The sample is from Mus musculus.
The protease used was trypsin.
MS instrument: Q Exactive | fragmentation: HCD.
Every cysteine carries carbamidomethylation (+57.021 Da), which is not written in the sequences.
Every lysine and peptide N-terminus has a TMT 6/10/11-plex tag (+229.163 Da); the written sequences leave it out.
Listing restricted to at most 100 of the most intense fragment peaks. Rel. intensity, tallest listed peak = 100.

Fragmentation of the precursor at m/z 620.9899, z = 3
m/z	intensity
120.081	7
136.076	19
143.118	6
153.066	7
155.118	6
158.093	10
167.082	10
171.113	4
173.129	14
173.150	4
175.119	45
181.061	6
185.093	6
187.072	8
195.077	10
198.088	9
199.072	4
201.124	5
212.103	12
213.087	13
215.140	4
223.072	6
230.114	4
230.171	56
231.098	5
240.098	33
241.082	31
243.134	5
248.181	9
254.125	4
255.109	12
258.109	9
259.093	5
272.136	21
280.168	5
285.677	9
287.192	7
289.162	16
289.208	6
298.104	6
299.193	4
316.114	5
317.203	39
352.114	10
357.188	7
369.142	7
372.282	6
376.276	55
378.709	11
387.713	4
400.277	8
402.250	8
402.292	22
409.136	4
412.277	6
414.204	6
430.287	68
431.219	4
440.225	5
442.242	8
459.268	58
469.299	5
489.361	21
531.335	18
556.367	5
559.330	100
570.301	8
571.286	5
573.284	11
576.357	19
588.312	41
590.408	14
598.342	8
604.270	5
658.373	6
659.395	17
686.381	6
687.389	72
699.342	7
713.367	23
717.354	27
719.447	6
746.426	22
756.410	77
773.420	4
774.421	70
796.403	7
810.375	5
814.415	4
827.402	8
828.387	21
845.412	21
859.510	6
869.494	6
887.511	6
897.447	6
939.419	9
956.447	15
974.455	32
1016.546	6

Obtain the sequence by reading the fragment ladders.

The precursor m/z of 620.9899 at charge 3+ translates to a neutral mass of 1859.948 Da.

Take water plus a proton (19.018) as the start and read the y series from the C-terminus:
y1 175.119: +156.101 = R
y2 289.162: +114.043 = N
y3 402.250: +113.088 = L/I
y4 459.268: +57.018 = G
y5 588.312: +129.044 = E
y6 717.354: +129.042 = E
y7 845.412: +128.058 = Q
y8 974.455: +129.043 = E
Whole peptide (MH+) minus the last y ion: 886.50 = a stretch of undetermined residues

From the N-terminus, the b series, with one proton (1.007) as its origin:
b1 317.203: +316.196 = S with the terminal +229.16
b2 430.287: +113.084 = L/I
b3 559.330: +129.043 = E
b4 687.389: +128.059 = Q
b5 774.421: +87.032 = S
b6 887.511: +113.090 = L/I
b7 1016.546: +129.035 = E

The matched peptide reads SIEQSIEQEEGLNR and has a calculated mass of 1859.943 Da. The mass differences alone cannot distinguish L from I.

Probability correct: 99%
Assigned peaks: 143.118 (int. GL-CO) | 158.093 (y1-NH3) | 171.113 (int. GL) | 173.129 (int. SI-CO) | 175.119 (y1) | 187.072 (int. EG) | 201.124 (int. SI) | 215.140 (int. IE-CO) | 230.114 (int. EQ-CO) | 230.171 (intact tag) | 231.098 (int. EE-CO) | 240.098 (int. EQ-H2O) | 241.082 (int. EE-H2O) | 243.134 (int. IE) | 258.109 (int. EQ) | 259.093 (int. EE) | 272.136 (y2-NH3) | 289.162 (y2) | 289.208 (a1) | 298.104 (int. EEG-H2O) | 316.114 (int. EEG) | 317.203 (b1) | 402.250 (y3) | 402.292 (a2) | 412.277 (b2-H2O) | 414.204 (y7-H2O(2+)) | 430.287 (b2) | 442.242 (y4-NH3) | 459.268 (y4) | 531.335 (a3) | 559.330 (b3) | 570.301 (y5-H2O) | 571.286 (y5-NH3) | 588.312 (y5) | 659.395 (a4) | 687.389 (b4) | 699.342 (y6-H2O) | 717.354 (y6) | 746.426 (a5) | 756.410 (b5-H2O) | 774.421 (b5) | 827.402 (y7-H2O) | 828.387 (y7-NH3) | 845.412 (y7) | 859.510 (a6) | 869.494 (b6-H2O) | 887.511 (b6) | 956.447 (y8-H2O) | 974.455 (y8) | 1016.546 (b7)